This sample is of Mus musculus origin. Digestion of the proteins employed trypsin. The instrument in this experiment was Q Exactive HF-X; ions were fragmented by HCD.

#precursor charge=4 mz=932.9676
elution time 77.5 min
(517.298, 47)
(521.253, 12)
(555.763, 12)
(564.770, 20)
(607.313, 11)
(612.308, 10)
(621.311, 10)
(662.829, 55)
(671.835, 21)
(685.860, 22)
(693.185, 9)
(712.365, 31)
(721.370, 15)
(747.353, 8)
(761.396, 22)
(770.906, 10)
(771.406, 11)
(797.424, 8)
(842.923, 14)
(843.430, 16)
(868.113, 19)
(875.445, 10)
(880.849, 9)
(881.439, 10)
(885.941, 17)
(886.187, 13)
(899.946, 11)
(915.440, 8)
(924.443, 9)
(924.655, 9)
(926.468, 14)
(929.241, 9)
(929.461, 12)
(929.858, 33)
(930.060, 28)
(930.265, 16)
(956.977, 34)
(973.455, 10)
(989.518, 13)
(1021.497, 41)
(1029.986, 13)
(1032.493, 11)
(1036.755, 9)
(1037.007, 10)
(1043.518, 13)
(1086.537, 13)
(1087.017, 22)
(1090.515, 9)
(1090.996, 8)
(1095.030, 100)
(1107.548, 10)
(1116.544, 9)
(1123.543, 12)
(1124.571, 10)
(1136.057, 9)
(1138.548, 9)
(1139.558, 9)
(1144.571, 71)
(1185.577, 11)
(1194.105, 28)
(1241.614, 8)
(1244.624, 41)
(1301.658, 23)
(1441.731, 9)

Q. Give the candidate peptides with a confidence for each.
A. GFIKDVHEDSLTVVFENNWQPERQVPFNEVR
Chance of being right: 99%
Could also be: nothing close

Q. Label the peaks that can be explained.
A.
1095.030 → y17(2+)
1144.571 → y18(2+)
662.829 → b12-H2O(2+)
1021.497 → y16(2+)
1244.624 → y20(2+)
956.977 → y15(2+)
712.365 → b13-H2O(2+)
1194.105 → y19(2+)
761.396 → y6
685.860 → y11(2+)
671.835 → b12(2+)
564.770 → b10(2+)
843.430 → y7-NH3
721.370 → b13(2+)
926.468 → b8
842.923 → y13(2+)
555.763 → b10-H2O(2+)
521.253 → b9(2+)
899.946 → y14(2+)
771.406 → b14(2+) M+1
1185.577 → b30(3+)
770.906 → b14(2+)
612.308 → b11-H2O(2+)
621.311 → b11(2+)
1136.057 → y18-NH3(2+)
1441.731 → b13
797.424 → b7
1241.614 → b11